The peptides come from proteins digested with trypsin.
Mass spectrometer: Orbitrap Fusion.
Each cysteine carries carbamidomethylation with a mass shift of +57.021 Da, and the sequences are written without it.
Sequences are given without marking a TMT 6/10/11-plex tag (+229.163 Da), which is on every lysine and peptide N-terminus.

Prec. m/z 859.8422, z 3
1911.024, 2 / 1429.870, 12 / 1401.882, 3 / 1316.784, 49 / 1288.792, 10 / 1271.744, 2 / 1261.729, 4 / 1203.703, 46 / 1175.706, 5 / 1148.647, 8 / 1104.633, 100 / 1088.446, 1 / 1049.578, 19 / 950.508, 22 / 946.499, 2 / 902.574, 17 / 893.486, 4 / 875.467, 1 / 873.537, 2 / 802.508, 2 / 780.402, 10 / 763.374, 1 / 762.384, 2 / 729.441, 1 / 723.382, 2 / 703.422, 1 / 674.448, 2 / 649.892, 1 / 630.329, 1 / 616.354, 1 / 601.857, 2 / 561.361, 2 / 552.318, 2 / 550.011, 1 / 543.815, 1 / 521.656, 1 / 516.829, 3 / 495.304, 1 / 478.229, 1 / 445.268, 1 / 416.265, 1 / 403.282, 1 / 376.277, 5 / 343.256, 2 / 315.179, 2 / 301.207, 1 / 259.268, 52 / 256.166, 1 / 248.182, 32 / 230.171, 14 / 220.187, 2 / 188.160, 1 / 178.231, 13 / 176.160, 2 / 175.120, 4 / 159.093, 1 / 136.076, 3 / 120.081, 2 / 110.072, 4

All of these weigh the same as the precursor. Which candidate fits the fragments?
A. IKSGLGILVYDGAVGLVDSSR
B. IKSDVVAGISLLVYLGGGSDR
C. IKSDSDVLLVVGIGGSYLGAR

IKSDSDVLLVVGIGGSYLGAR, option C.

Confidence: 99%
Assigned peaks: 136.076 immonium Y; 175.120 y1; 230.171 tag ion; 256.166 internal VVG; 343.256 b1; 416.265 y4; 495.304 b5 2+; 543.815 b6-H2O 2+; 649.892 b8-H2O 2+; 723.382 y7; 763.374 y8-NH3; 780.402 y8; 893.486 y9; 902.574 b4; 950.508 y10; 1049.578 y11; 1104.633 b6; 1148.647 y12; 1175.706 a7; 1203.703 b7; 1261.729 y13; 1288.792 a8; 1316.784 b8; 1401.882 a9; 1429.870 b9